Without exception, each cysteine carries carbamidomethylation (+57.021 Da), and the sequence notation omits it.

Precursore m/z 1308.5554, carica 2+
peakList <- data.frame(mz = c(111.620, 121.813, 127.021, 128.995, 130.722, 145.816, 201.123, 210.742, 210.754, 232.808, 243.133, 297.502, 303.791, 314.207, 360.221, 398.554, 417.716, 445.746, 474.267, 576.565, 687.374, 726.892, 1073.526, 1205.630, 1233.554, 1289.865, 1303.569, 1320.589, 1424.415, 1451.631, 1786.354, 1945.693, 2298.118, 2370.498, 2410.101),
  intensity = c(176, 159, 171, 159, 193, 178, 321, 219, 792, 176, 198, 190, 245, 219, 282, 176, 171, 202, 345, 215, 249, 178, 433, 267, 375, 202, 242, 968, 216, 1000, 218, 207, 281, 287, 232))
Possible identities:
1) SIIESCDCTVMSCSGNQNVNNVK	strong
Modifications: only the fixed ones; Calculated monoisotopic mass: 2615.1084 Da; Share of listed intensity explained: 46%; Source protein: GPI-anchored protein pfl2 (LOC116288024, A0A6P8H562); Residues: 311-333
Interpreted peaks: b2 = 201.123, int. IE = 243.133, b3 = 314.207, y3 = 360.221, y4 = 474.267, y6 = 687.374, y10 = 1073.526, y11 = 1233.554, y12-NH3 = 1303.569, y12 = 1320.589, y13 = 1451.631

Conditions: Organism of origin: Actinia fragacea. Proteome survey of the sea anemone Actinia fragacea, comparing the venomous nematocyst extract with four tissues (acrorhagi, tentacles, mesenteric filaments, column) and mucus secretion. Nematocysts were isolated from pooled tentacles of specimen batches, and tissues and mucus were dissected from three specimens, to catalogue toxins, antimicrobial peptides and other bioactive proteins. The protein sample was treated with trypsin for digestion. Spectra were acquired by HCD fragmentation; the instrument was Q Exactive HF.